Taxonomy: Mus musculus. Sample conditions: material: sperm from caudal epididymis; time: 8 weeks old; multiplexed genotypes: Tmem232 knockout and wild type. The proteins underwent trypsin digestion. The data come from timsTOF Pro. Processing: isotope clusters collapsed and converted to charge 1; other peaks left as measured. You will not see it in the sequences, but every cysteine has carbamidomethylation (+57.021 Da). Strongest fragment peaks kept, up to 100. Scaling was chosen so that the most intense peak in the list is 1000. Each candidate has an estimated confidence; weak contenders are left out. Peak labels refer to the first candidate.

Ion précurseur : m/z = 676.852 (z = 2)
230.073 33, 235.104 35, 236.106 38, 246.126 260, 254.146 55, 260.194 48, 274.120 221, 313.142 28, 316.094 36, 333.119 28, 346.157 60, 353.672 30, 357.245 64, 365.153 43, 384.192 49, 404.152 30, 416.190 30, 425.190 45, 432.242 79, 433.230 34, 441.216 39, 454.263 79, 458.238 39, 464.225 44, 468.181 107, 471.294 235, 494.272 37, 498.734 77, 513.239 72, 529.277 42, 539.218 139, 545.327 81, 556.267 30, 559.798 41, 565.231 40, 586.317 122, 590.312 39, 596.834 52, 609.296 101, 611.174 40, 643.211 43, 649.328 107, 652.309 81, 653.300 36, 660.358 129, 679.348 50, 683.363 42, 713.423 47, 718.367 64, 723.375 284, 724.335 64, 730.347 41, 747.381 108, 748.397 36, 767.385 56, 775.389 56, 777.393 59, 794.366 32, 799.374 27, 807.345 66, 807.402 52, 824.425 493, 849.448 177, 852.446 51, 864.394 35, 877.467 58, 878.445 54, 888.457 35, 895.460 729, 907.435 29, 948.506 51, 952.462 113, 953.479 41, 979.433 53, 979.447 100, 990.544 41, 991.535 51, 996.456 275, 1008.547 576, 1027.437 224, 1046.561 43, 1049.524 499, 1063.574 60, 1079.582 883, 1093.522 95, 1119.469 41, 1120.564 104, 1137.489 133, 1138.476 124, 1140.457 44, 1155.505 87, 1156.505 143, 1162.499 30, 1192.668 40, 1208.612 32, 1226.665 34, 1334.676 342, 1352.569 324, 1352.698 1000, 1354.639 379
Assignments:
246.13	a2
260.19	y2
274.12	b2
357.25	y3
384.19	b7^2
454.26	y4-NH3
458.24	b4
468.18	int THDN
471.29	y4
498.73	b9^2
529.28	b5
586.32	y5
596.83	y11^2
723.38	y6
767.39	b7
807.40	y7-NH3
824.43	y7
864.39	b8-H2O
878.45	y8-NH3
895.46	y8
979.43	b9-NH3
990.54	y9-H2O
991.54	y9-NH3
996.46	b9
1008.55	y9
1079.58	y10
1093.52	b10
1192.67	y11
1352.70	prec
First choice: CLALATHDNPLK
P(correct): 0.99
Not ruled out: none
Modifications: only the fixed ones | Calculated mass: 1351.6918 Da | Bonds covered: 10 of 11 | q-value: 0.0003 | From protein: Sarcoplasmic/endoplasmic reticulum calcium ATPase 2 (Atp2a2, O55143) | Location: 560-571 | Organism: Mus musculus | Measured neutral mass: 1351.689 Da | Order not shown by the fragments: L11-K12